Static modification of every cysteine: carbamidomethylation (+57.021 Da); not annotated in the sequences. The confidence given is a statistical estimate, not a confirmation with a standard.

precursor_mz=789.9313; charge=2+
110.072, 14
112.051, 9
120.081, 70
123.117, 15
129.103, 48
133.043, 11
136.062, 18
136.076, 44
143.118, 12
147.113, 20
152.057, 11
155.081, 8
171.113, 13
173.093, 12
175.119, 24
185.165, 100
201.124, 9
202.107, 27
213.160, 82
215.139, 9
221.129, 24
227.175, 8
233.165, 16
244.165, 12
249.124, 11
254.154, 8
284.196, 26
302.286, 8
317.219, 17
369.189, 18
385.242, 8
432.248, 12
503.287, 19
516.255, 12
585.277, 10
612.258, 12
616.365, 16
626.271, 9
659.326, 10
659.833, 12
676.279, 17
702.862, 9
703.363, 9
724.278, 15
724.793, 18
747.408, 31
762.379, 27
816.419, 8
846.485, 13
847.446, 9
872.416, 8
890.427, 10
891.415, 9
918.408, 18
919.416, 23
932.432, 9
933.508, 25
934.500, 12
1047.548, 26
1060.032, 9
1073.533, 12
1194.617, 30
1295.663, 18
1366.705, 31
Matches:
1. IVATFNSVMLADGLK 99%
Chemical formula: C71H119N17O21S
Precursor error: -0.4 ppm
Explained intensity: 55%
Backbone bonds with an ion: 12 of 14
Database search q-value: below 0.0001
Protein match: Uncharacterized protein (Esi_0465_0003, D7G251)
Residues: 75-89
Species: Ectocarpus siliculosus
Order not shown by the fragments: I1-V2, G13-L14
Labelled peaks:
120.081: immonium F
129.103: y1-H2O
143.118: int VA-CO
147.113: y1
155.081: int AT-H2O
171.113: int VA
173.093: int AT
185.165: a2
213.160: b2
221.129: int TF-CO
249.124: int TF
284.196: b3
317.219: y3
385.242: b4
432.248: y4
503.287: y5
616.365: y6
747.408: y7
846.485: y8
933.508: y9
1047.548: y10
1194.617: y11
1295.663: y12
1366.705: y13

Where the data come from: The sample was prepared from Ectocarpus siliculosus. The sample: strain: Ec32; material: histones from isolated nuclei; extract: acid-extracted histones, SDS-PAGE gel band, protease digest. The protease here was trypsin. Acquisition details: instrument Q Exactive HF-X, fragmentation HCD.